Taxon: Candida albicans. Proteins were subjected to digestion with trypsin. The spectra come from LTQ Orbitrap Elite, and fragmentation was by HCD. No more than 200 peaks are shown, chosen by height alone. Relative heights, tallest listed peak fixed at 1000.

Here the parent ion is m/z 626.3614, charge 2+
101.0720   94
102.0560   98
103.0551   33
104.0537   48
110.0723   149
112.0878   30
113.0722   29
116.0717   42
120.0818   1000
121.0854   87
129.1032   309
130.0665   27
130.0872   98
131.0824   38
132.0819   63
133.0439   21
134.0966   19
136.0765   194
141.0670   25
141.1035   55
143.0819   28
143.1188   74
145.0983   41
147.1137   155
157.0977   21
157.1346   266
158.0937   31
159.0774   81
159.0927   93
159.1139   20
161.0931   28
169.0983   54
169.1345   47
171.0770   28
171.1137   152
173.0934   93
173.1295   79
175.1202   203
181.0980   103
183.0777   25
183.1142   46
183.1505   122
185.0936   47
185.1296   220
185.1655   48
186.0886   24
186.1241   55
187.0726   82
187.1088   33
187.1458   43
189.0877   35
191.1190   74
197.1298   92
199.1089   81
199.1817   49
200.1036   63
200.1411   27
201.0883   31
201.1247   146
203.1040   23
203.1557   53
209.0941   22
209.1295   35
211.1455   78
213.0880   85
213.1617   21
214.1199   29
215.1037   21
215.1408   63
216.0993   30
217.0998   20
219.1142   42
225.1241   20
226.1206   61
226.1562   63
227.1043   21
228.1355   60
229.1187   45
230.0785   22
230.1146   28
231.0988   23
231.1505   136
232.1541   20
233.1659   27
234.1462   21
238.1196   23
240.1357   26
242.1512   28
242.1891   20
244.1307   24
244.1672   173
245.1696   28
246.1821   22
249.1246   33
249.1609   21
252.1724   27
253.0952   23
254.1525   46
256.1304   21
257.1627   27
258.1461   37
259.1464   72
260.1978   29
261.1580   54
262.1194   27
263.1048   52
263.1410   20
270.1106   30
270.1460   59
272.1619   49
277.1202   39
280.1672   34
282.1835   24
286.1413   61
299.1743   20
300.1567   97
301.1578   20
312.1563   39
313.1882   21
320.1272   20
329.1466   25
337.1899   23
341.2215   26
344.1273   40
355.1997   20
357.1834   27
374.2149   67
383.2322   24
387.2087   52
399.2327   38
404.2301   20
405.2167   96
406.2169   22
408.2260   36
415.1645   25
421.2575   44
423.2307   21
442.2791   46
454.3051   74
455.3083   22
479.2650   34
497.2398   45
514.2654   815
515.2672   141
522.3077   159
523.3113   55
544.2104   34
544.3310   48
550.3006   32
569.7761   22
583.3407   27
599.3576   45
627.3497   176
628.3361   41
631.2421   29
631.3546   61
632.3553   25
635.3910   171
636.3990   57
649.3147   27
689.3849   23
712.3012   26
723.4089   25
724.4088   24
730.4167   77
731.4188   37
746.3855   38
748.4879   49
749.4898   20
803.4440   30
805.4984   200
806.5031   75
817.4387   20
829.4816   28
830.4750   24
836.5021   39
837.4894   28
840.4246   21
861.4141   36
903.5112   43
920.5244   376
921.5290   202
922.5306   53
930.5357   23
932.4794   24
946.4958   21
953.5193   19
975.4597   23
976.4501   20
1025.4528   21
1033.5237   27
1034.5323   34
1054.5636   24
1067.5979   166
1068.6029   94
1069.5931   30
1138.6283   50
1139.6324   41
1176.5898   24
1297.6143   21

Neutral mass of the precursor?
The value is 1250.708 Da, the product of (m/z − 1.00728) and 2.

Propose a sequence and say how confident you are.
LAFN(deam)GLITFVR - 99%

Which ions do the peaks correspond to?
112.0878 immonium R-NH3 | 120.0818 immonium F | 121.0854 immonium F iso1 | 157.1346 a2 | 158.0937 y1-NH3 | 175.1202 y1 | 185.1296 b2 | 257.1627 y2-NH3 | 286.1413 int N(deam)GL | 320.1272 int FN(deam)G | 404.2301 y3-NH3 | 421.2575 y3 | 522.3077 y4 | 523.3113 y4 iso1 | 635.3910 y5 | 636.3990 y5 iso1 | 730.4167 b7 | 731.4188 b7 iso1 | 805.4984 y7 | 806.5031 y7 iso1 | 920.5244 y8 | 921.5290 y8 iso1 | 922.5306 y8 iso2 | 1067.5979 y9 | 1068.6029 y9 iso1 | 1138.6283 y10 | 1139.6324 y10 iso1

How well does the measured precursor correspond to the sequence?
The calculated m/z is 626.3584, so the error is +4.7 ppm.

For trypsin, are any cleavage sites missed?
It has none.

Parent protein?
Nuclear control of ATPase protein 2 (CAALFM_C303510CA, A0A1D8PJP3), residues 238 to 248.